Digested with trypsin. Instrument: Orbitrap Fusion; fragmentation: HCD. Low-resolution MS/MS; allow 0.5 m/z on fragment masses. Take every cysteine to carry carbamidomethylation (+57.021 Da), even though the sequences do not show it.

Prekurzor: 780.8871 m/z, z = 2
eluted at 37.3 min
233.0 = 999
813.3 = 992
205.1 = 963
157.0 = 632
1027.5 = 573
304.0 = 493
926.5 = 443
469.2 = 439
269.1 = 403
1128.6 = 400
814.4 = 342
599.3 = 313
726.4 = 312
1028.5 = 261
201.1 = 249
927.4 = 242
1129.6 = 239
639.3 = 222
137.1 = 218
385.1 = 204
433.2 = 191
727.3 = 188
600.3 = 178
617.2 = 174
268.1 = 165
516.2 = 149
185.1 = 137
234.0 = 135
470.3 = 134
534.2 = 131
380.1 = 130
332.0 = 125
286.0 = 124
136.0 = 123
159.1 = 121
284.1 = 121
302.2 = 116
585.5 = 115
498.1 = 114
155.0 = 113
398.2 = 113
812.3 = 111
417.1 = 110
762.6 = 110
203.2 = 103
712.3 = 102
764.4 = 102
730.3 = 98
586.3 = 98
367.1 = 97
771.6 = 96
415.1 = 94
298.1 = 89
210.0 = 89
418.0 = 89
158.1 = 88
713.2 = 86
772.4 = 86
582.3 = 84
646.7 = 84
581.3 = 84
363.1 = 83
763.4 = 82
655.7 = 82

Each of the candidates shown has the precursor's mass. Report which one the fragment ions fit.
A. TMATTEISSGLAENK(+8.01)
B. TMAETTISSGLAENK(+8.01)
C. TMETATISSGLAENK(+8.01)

Answer: B
b and y ion matches: 12 for A, 16 for B and 14 for C.

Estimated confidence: near certain, 99%
Explained peaks: 155.0 (y1), 269.1 (y2), 398.2 (y3), 469.2 (y4), 582.3 (y5), 639.3 (y6), 726.4 (y7), 813.3 (y8), 926.5 (y9), 1027.5 (y10), 1128.6 (y11), 233.0 (b2), 304.0 (b3), 433.2 (b4), 534.2 (b5), 137.1 (y1-H2O), 286.0 (b3-H2O), 415.1 (b4-H2O), 516.2 (b5-H2O), 617.2 (b6-H2O), 730.3 (b7-H2O), 205.1 (a2), 470.3 (y4 isotope), 727.3 (y7 isotope), 814.4 (y8 isotope), 927.4 (y9 isotope), 1028.5 (y10 isotope), 1129.6 (y11 isotope)